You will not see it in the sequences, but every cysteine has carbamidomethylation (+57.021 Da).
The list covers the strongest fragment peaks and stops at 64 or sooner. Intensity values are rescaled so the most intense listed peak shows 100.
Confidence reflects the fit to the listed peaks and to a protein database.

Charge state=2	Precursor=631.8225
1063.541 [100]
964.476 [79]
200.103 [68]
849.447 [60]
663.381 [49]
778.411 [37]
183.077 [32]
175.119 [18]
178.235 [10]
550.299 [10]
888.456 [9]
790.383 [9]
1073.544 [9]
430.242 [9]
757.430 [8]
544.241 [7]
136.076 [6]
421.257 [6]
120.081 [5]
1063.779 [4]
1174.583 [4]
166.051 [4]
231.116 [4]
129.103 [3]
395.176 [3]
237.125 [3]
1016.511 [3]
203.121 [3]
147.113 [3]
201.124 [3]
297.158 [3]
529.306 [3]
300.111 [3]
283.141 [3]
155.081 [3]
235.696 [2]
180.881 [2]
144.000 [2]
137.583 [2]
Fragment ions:
* 175.119 = y1
* 421.257 = y3
* 550.299 = y4
* 663.381 = y5
* 778.411 = y6
* 849.447 = y7
* 964.476 = y8
* 1063.541 = y9
* 200.103 = b2
* 1174.583 = y10-NH3
* 183.077 = b2-NH3
* 120.081 = imm F
Likeliest peptide: AQVDAN[Deamidated]LEFVR
ID confidence: almost certain, 99%
Next best: none
PTMs: deamidation on N6
Chemical formula: C55H87N15O19
Calculated monoisotopic mass: 1261.6303 Da
Precursor error: +0.1 ppm
Explained intensity: 79%
Backbone bonds with an ion: 8 of 10
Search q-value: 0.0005
Protein's organism: Trichoplusia ni
Measured neutral mass: 1261.630 Da
Residues whose order the peaks leave open: A1-Q2, F9-V10

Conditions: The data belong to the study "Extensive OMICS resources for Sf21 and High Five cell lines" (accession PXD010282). The study's record names Spodoptera frugiperda and Trichoplusia ni. Sample details: strain: High Five; material: cells; extract: tryptic peptides, high pH reversed-phase prefractionated; method: MaxQuant Andromeda peak list, HCD FTMS. Proteins were digested with trypsin. The software merged each recognised isotope cluster into one peak at charge 1.